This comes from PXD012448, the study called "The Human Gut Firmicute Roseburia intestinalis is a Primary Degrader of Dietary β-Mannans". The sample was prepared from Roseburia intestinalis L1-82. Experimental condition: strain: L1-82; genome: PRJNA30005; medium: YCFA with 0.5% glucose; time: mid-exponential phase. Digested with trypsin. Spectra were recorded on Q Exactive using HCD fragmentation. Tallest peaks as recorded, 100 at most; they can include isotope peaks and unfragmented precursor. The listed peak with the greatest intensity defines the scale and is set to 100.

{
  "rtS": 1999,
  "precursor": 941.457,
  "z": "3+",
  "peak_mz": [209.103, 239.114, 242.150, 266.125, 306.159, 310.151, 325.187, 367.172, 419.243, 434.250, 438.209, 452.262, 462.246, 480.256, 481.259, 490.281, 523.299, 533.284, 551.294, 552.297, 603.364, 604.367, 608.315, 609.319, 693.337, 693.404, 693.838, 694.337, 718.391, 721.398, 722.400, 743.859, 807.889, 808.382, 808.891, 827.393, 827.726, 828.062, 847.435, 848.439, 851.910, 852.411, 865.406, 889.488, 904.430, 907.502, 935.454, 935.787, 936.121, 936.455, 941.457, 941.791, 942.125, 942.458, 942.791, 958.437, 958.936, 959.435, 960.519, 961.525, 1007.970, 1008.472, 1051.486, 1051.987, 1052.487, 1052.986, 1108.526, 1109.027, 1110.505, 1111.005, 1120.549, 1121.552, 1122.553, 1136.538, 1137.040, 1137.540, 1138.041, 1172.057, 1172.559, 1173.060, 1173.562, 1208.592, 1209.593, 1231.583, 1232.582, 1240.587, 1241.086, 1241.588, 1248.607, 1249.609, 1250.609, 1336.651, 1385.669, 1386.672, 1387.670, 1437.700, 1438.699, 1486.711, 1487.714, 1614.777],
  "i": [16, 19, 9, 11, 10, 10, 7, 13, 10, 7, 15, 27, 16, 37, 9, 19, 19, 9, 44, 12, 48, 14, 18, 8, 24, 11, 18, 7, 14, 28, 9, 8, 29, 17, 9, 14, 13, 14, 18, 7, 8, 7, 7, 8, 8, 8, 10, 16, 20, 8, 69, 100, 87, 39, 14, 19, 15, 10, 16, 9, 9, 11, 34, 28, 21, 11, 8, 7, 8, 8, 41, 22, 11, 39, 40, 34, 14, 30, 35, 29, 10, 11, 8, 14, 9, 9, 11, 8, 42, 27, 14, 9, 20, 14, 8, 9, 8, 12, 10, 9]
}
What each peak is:
  306.16 y2 +MR
  419.24 y3 +L
  490.28 y4 +A
  603.36 y5 +I
  718.39 y6 +D
  847.44 y7 +E
  960.52 y8 +L
  1120.55 y9 +C(+57.02)
  1248.61 y10 +Q
  1385.67 y11 +H
  693.34 y11²⁺
  1486.71 y12 +T
  743.86 y12²⁺
  1614.78 y14 +GA
  807.89 y14²⁺
  865.41 y15²⁺ +D
  958.44 y17²⁺ +GE
  1007.97 y18²⁺ +V
  1051.49 y19²⁺ +S
  1136.54 y21²⁺ +GI
  1172.06 y22²⁺ +A
  1240.59 y23²⁺ +H
  242.15 b3 +IGA
  480.26 b5 +TH
  551.29 b6 +A
  608.32 b7 +G
  721.40 b8 +I
  907.50 b10 +SV
  1208.59 b13 +GED
  1336.65 b15 +GA
  1437.70 b16 +T
  851.91 b18²⁺ +HQ
  1110.51 b22²⁺
  1231.58 y10-NH3
  325.19 b4-H2O
  462.25 b5-H2O
  533.28 b6-H2O
  889.49 b10-H2O
  452.26 a5
  523.30 a6
  693.40 a8
  935.45 prec-H2O³⁺
  941.46 prec³⁺
  209.10 internal HA
  239.11 internal TH
  266.13 internal HQ
  310.15 internal ATH
  367.17 internal THQ
  438.21 internal ATHQ
  481.26 b5 13C
  552.30 b6 13C
  604.37 y5 13C
  609.32 b7 13C
  693.84 y11²⁺ 13C
  694.34 y11²⁺ 13C2
  722.40 b8 13C
  848.44 y7 13C
  852.41 b18²⁺ 13C
  935.79 prec-H2O³⁺ 13C
  936.12 prec-H2O³⁺ 13C2
  936.46 prec-H2O³⁺ 13C3
  941.79 prec³⁺ 13C
  942.13 prec³⁺ 13C2
  942.46 prec³⁺ 13C3
  958.94 y17²⁺ 13C
  959.44 y17²⁺ 13C2
  961.53 y8 13C
  1008.47 y18²⁺ 13C
  1051.99 y19²⁺ 13C
  1052.49 y19²⁺ 13C2
  1052.99 y19²⁺ 13C3
  1111.01 b22²⁺ 13C
  1121.55 y9 13C
  1122.55 y9 13C2
  1137.04 y21²⁺ 13C
  1137.54 y21²⁺ 13C2
  1138.04 y21²⁺ 13C3
  1172.56 y22²⁺ 13C
  1173.06 y22²⁺ 13C2
  1173.56 y22²⁺ 13C3
  1209.59 b13 13C
  1232.58 y10-NH3 13C
  1241.09 y23²⁺ 13C
  1241.59 y23²⁺ 13C2
  1249.61 y10 13C
  1250.61 y10 13C2
  1386.67 y11 13C
  1387.67 y11 13C2
  1438.70 b16 13C
  1487.71 y12 13C
Best match: IGATHAGISVGEDGATHQC(+57.02)LEDIALMR, probability 0.99
Modified residues: carbamidomethylation on C19
Calculated monoisotopic mass: 2821.3487 Da
Intensity explained: 94%
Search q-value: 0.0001
Source protein: 1-deoxy-D-xylulose-5-phosphate synthase (dxs_1, C7GFA2)
Protein positions: 105-131
Observed mass: 2821.349 Da